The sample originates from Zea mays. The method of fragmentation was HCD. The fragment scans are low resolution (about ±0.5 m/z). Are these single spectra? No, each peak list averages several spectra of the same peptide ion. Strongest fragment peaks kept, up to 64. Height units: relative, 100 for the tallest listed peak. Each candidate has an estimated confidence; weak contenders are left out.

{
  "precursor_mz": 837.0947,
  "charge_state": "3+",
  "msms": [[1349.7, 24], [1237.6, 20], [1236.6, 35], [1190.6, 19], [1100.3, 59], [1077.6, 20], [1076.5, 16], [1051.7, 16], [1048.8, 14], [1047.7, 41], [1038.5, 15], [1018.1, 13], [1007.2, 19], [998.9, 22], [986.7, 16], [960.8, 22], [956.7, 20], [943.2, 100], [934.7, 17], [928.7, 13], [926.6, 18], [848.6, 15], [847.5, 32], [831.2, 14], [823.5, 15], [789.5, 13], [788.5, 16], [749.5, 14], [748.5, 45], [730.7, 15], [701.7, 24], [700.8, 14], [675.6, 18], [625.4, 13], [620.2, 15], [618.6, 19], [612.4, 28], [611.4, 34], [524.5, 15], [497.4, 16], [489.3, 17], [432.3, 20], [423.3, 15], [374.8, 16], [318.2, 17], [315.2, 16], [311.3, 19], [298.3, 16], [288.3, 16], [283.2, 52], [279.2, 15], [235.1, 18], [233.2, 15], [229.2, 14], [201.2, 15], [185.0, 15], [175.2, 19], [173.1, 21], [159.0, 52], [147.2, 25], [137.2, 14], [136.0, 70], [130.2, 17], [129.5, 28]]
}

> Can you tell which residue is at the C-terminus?
Lysine, symbol K.

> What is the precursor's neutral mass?
Neutral mass: 2508.262 Da; formula: (m/z − 1.00728) × 3.

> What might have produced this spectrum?
FYWQPNREDIISIVHGMYIK
Confidence in the match: 99%

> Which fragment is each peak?
y1 +K	147.2
y3 +YI	423.3
y5 +GM	611.4
y6 +H	748.5
y6^2	374.8
y7 +V	847.5
y8 +I	960.8
y9 +S	1047.7
y9^2	524.5
y16^2	943.2
y17^2 +Q	1007.2
y18^2 +W	1100.3
b2 +FY	311.3
b3 +W	497.4
b4 +Q	625.4
b9	1236.6
b10 +I	1349.7
b10^2	675.6
y1-17	130.2
a2	283.2
y19^3 or b19^3	788.5
precursor-18^3	831.2
Imm-Y	136.0
Imm-W	159.0
y6 iso1	749.5
y7 iso1	848.6
y9 iso1	1048.8
b9 iso1	1237.6

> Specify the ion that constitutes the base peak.
m/z 943.2 is due to y16^2, that is, the last 16 residues (PNREDIISIVHGMYIK), charge 2+.